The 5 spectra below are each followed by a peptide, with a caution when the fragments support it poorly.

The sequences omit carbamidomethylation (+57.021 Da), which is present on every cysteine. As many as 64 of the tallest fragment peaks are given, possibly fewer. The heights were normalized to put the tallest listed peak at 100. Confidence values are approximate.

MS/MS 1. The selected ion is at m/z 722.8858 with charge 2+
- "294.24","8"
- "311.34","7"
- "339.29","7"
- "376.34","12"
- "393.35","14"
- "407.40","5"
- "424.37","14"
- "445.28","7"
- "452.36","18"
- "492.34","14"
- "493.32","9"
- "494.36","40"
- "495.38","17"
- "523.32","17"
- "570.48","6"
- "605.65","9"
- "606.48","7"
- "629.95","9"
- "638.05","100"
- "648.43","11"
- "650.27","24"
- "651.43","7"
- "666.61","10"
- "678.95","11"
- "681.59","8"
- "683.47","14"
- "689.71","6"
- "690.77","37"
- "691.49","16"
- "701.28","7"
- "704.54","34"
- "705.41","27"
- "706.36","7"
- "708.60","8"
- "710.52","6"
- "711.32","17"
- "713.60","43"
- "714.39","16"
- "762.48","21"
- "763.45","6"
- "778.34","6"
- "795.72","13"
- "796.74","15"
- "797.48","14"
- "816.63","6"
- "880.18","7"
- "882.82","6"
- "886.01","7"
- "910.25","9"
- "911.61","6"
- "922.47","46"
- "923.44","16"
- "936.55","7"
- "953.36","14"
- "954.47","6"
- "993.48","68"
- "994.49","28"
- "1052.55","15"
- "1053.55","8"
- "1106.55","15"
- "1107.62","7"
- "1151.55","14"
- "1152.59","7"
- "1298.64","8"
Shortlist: {"LGPALACGNVVVM[+15.9949]K": "99%"}
Mods: oxidation on M13
Explained intensity: 58%
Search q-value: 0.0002
Fragment annotation:
- "294.24","8" "y_2"
- "311.34","7" "a_4"
- "339.29","7" "b_4"
- "376.34","12" "?"
- "393.35","14" "y_3"
- "407.40","5" "?"
- "424.37","14" "a_5"
- "445.28","7" "?"
- "452.36","18" "b_5"
- "492.34","14" "y_4"
- "493.32","9" "?"
- "494.36","40" "?"
- "495.38","17" "?"
- "523.32","17" "b_6"
- "570.48","6" "?"
- "605.65","9" "?"
- "606.48","7" "?"
- "629.95","9" "?"
- "638.05","100" "y_12++"
- "648.43","11" "?"
- "650.27","24" "?"
- "651.43","7" "?"
- "666.61","10" "y_13++"
- "678.95","11" "?"
- "681.59","8" "?"
- "683.47","14" "b_7"
- "689.71","6" "?"
- "690.77","37" "?"
- "691.49","16" "?"
- "701.28","7" "?"
- "704.54","34" "?"
- "705.41","27" "y_6"
- "706.36","7" "y_6 M+1"
- "708.60","8" "?"
- "710.52","6" "?"
- "711.32","17" "?"
- "713.60","43" "precursor-H2O++"
- "714.39","16" "?"
- "762.48","21" "y_7"
- "763.45","6" "y_7 M+1"
- "778.34","6" "?"
- "795.72","13" "?"
- "796.74","15" "?"
- "797.48","14" "?"
- "816.63","6" "?"
- "880.18","7" "?"
- "882.82","6" "?"
- "886.01","7" "?"
- "910.25","9" "?"
- "911.61","6" "?"
- "922.47","46" "y_8"
- "923.44","16" "y_8 M+1"
- "936.55","7" "b_10-NH3"
- "953.36","14" "b_10"
- "954.47","6" "b_10 M+1"
- "993.48","68" "y_9"
- "994.49","28" "y_9 M+1"
- "1052.55","15" "b_11"
- "1053.55","8" "b_11 M+1"
- "1106.55","15" "y_10"
- "1107.62","7" "y_10 M+1"
- "1151.55","14" "b_12"
- "1152.59","7" "b_12 M+1"
- "1298.64","8" "b_13"

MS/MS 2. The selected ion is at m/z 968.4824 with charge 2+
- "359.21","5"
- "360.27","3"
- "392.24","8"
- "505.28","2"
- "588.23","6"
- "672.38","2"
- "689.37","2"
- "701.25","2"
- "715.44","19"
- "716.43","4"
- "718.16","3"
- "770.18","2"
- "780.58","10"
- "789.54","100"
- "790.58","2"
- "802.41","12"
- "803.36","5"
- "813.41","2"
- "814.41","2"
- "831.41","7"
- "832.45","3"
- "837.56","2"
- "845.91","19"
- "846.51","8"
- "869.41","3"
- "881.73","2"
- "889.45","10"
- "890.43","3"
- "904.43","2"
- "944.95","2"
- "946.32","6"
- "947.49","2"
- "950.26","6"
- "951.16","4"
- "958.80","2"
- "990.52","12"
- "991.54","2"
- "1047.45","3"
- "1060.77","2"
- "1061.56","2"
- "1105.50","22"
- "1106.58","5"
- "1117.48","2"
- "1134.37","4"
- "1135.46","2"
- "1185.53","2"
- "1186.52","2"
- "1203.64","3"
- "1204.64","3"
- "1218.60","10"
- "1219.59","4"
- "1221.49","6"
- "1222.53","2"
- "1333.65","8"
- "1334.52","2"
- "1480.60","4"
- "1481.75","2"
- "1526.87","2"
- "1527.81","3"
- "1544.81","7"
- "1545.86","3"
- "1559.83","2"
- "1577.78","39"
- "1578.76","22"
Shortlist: {"MNIPFDLDTSSPLINMK": "99%"}
Mods: none
Explained intensity: 84%
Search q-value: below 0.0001
Fragment annotation:
- "359.21","5" "b_3"
- "360.27","3" "?"
- "392.24","8" "y_3"
- "505.28","2" "y_4"
- "588.23","6" "?"
- "672.38","2" "?"
- "689.37","2" "?"
- "701.25","2" "b_6-NH3"
- "715.44","19" "y_6"
- "716.43","4" "y_6 M+1"
- "718.16","3" "b_6"
- "770.18","2" "?"
- "780.58","10" "y_14-H2O++"
- "789.54","100" "y_14++"
- "790.58","2" "?"
- "802.41","12" "y_7"
- "803.36","5" "?"
- "813.41","2" "b_7-H2O"
- "814.41","2" "b_7-NH3"
- "831.41","7" "b_7"
- "832.45","3" "b_7 M+1"
- "837.56","2" "?"
- "845.91","19" "y_15++"
- "846.51","8" "?"
- "869.41","3" "?"
- "881.73","2" "?"
- "889.45","10" "y_8"
- "890.43","3" "y_8 M+1"
- "904.43","2" "?"
- "944.95","2" "?"
- "946.32","6" "b_8"
- "947.49","2" "b_8 M+1"
- "950.26","6" "?"
- "951.16","4" "?"
- "958.80","2" "?"
- "990.52","12" "y_9"
- "991.54","2" "y_9 M+1"
- "1047.45","3" "b_9"
- "1060.77","2" "?"
- "1061.56","2" "?"
- "1105.50","22" "y_10"
- "1106.58","5" "?"
- "1117.48","2" "b_10-NH3"
- "1134.37","4" "b_10"
- "1135.46","2" "b_10 M+1"
- "1185.53","2" "?"
- "1186.52","2" "?"
- "1203.64","3" "b_11-H2O"
- "1204.64","3" "?"
- "1218.60","10" "y_11"
- "1219.59","4" "y_11 M+1"
- "1221.49","6" "b_11"
- "1222.53","2" "b_11 M+1"
- "1333.65","8" "y_12"
- "1334.52","2" "y_12 M+1"
- "1480.60","4" "y_13"
- "1481.75","2" "y_13 M+1"
- "1526.87","2" "?"
- "1527.81","3" "b_14-NH3"
- "1544.81","7" "b_14"
- "1545.86","3" "b_14 M+1"
- "1559.83","2" "?"
- "1577.78","39" "y_14"
- "1578.76","22" "y_14 M+1"

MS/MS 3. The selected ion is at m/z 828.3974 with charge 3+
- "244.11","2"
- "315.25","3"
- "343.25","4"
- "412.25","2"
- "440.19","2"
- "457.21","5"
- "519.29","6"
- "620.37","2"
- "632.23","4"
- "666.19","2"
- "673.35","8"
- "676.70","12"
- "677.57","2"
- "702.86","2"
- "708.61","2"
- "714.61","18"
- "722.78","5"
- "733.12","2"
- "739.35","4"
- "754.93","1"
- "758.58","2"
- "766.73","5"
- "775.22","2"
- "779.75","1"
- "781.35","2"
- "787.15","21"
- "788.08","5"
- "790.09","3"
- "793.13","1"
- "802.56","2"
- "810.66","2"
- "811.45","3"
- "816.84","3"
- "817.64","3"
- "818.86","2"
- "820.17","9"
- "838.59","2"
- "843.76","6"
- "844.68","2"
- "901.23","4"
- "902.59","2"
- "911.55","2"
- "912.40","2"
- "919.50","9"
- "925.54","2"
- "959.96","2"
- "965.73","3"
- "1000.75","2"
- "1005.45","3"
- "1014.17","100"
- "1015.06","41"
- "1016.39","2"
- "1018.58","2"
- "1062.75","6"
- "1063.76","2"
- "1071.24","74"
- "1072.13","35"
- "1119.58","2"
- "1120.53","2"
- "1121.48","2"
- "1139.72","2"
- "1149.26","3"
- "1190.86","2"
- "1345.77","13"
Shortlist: {"DAGVNPEDIGYINAHATSTPLGDR": "90%"}
Mods: none
Explained intensity: 53%
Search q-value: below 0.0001
Fragment annotation:
- "244.11","2" "?"
- "315.25","3" "a_4"
- "343.25","4" "b_4"
- "412.25","2" "?"
- "440.19","2" "?"
- "457.21","5" "b_5"
- "519.29","6" "?"
- "620.37","2" "?"
- "632.23","4" "?"
- "666.19","2" "?"
- "673.35","8" "?"
- "676.70","12" "y_19+++ or y_13++"
- "677.57","2" "?"
- "702.86","2" "?"
- "708.61","2" "?"
- "714.61","18" "y_20+++"
- "722.78","5" "?"
- "733.12","2" "?"
- "739.35","4" "?"
- "754.93","1" "?"
- "758.58","2" "?"
- "766.73","5" "?"
- "775.22","2" "?"
- "779.75","1" "?"
- "781.35","2" "b_8-NH3"
- "787.15","21" "y_15++"
- "788.08","5" "?"
- "790.09","3" "?"
- "793.13","1" "?"
- "802.56","2" "?"
- "810.66","2" "?"
- "811.45","3" "?"
- "816.84","3" "?"
- "817.64","3" "?"
- "818.86","2" "?"
- "820.17","9" "?"
- "838.59","2" "?"
- "843.76","6" "y_16++"
- "844.68","2" "?"
- "901.23","4" "y_17++"
- "902.59","2" "?"
- "911.55","2" "?"
- "912.40","2" "?"
- "919.50","9" "?"
- "925.54","2" "?"
- "959.96","2" "?"
- "965.73","3" "y_18++"
- "1000.75","2" "?"
- "1005.45","3" "?"
- "1014.17","100" "y_19++"
- "1015.06","41" "?"
- "1016.39","2" "?"
- "1018.58","2" "?"
- "1062.75","6" "?"
- "1063.76","2" "?"
- "1071.24","74" "y_20++"
- "1072.13","35" "?"
- "1119.58","2" "?"
- "1120.53","2" "?"
- "1121.48","2" "?"
- "1139.72","2" "?"
- "1149.26","3" "y_22++"
- "1190.86","2" "?"
- "1345.77","13" "?"

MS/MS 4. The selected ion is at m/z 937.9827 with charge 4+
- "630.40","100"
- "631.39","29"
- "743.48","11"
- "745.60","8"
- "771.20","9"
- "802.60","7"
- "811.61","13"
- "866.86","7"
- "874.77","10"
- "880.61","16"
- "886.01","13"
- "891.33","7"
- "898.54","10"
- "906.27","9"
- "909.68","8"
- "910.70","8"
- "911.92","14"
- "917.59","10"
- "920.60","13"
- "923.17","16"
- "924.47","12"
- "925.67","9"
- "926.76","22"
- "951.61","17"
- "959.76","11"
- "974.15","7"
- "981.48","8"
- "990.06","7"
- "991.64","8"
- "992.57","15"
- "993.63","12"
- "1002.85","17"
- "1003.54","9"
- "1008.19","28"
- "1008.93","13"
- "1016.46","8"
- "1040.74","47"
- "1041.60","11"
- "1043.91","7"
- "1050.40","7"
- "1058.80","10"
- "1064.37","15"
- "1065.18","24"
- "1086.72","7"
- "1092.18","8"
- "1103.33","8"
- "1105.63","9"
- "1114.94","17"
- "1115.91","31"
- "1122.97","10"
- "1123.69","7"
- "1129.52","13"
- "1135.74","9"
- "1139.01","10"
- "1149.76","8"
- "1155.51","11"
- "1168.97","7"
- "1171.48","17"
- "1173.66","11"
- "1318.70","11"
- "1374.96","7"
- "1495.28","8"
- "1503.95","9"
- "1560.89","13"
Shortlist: {"LGFLPQEIGNCESLTELILTENYLEELPSTIGR": "60%", "something unlisted": "40%"}
Fragment annotation:
- "630.40","100" "y_6"
- "631.39","29" "y_6 M+1"
- "743.48","11" "y_7"
- "745.60","8" "?"
- "771.20","9" "?"
- "802.60","7" "?"
- "811.61","13" "y_14++"
- "866.86","7" "?"
- "874.77","10" "?"
- "880.61","16" "?"
- "886.01","13" "b_16-H2O++"
- "891.33","7" "?"
- "898.54","10" "b_8"
- "906.27","9" "?"
- "909.68","8" "?"
- "910.70","8" "?"
- "911.92","14" "?"
- "917.59","10" "?"
- "920.60","13" "?"
- "923.17","16" "?"
- "924.47","12" "y_16++"
- "925.67","9" "?"
- "926.76","22" "?"
- "951.61","17" "b_17++"
- "959.76","11" "?"
- "974.15","7" "?"
- "981.48","8" "y_17++"
- "990.06","7" "?"
- "991.64","8" "?"
- "992.57","15" "?"
- "993.63","12" "?"
- "1002.85","17" "?"
- "1003.54","9" "?"
- "1008.19","28" "b_18++"
- "1008.93","13" "?"
- "1016.46","8" "?"
- "1040.74","47" "?"
- "1041.60","11" "?"
- "1043.91","7" "?"
- "1050.40","7" "?"
- "1058.80","10" "?"
- "1064.37","15" "?"
- "1065.18","24" "?"
- "1086.72","7" "?"
- "1092.18","8" "?"
- "1103.33","8" "?"
- "1105.63","9" "?"
- "1114.94","17" "?"
- "1115.91","31" "?"
- "1122.97","10" "?"
- "1123.69","7" "?"
- "1129.52","13" "?"
- "1135.74","9" "?"
- "1139.01","10" "?"
- "1149.76","8" "?"
- "1155.51","11" "?"
- "1168.97","7" "?"
- "1171.48","17" "?"
- "1173.66","11" "?"
- "1318.70","11" "?"
- "1374.96","7" "b_24++"
- "1495.28","8" "?"
- "1503.95","9" "b_26++"
- "1560.89","13" "?"

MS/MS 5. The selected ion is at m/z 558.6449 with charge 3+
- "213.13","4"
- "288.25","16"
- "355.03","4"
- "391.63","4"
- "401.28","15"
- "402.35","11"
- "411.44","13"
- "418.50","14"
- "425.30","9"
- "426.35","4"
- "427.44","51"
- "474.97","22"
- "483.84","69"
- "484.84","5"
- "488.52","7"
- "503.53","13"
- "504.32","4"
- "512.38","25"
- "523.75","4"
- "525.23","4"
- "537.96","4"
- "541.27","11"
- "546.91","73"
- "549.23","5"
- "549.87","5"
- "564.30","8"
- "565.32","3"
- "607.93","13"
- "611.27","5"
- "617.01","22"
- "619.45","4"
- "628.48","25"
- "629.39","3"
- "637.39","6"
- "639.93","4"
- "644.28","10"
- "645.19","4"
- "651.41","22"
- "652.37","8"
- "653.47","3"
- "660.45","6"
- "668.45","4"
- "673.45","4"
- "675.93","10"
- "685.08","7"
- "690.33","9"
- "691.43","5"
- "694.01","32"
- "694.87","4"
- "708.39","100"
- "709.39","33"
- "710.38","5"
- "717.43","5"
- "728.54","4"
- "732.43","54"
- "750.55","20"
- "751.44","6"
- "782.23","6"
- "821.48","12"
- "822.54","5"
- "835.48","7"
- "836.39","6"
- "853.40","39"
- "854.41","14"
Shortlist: {"QLLSPENALGSYLIR": "99%"}
Mods: none
Explained intensity: 73%
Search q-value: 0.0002
Fragment annotation:
- "213.13","4" "?"
- "288.25","16" "y_2"
- "355.03","4" "?"
- "391.63","4" "?"
- "401.28","15" "y_3"
- "402.35","11" "?"
- "411.44","13" "y_7++"
- "418.50","14" "?"
- "425.30","9" "b_4-NH3"
- "426.35","4" "b_4-NH3 M+1"
- "427.44","51" "b_8++"
- "474.97","22" "b_9-H2O++"
- "483.84","69" "b_9++"
- "484.84","5" "?"
- "488.52","7" "?"
- "503.53","13" "?"
- "504.32","4" "?"
- "512.38","25" "b_10++"
- "523.75","4" "?"
- "525.23","4" "?"
- "537.96","4" "?"
- "541.27","11" "?"
- "546.91","73" "b_11-H2O++"
- "549.23","5" "?"
- "549.87","5" "?"
- "564.30","8" "y_4"
- "565.32","3" "y_4 M+1"
- "607.93","13" "y_11-H2O++"
- "611.27","5" "?"
- "617.01","22" "y_11++"
- "619.45","4" "?"
- "628.48","25" "b_12-H2O++"
- "629.39","3" "?"
- "637.39","6" "b_12++"
- "639.93","4" "?"
- "644.28","10" "?"
- "645.19","4" "?"
- "651.41","22" "y_5"
- "652.37","8" "y_5 M+1"
- "653.47","3" "?"
- "660.45","6" "y_12++"
- "668.45","4" "b_6"
- "673.45","4" "?"
- "675.93","10" "?"
- "685.08","7" "?"
- "690.33","9" "y_6-H2O"
- "691.43","5" "?"
- "694.01","32" "b_13++"
- "694.87","4" "?"
- "708.39","100" "y_6"
- "709.39","33" "y_6 M+1"
- "710.38","5" "?"
- "717.43","5" "?"
- "728.54","4" "?"
- "732.43","54" "?"
- "750.55","20" "b_14++"
- "751.44","6" "?"
- "782.23","6" "?"
- "821.48","12" "y_7"
- "822.54","5" "y_7 M+1"
- "835.48","7" "?"
- "836.39","6" "?"
- "853.40","39" "b_8"
- "854.41","14" "b_8 M+1"

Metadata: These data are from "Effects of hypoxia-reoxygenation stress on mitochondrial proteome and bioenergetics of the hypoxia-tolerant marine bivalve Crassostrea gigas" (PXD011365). The biological source of the sample is Magallana gigas. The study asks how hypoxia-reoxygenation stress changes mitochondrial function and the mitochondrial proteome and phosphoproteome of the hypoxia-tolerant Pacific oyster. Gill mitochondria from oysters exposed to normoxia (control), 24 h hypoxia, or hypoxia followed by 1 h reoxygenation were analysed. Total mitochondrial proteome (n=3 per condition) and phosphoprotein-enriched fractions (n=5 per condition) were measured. Digested with trypsin. The fragment scans are low resolution (about ±0.5 m/z).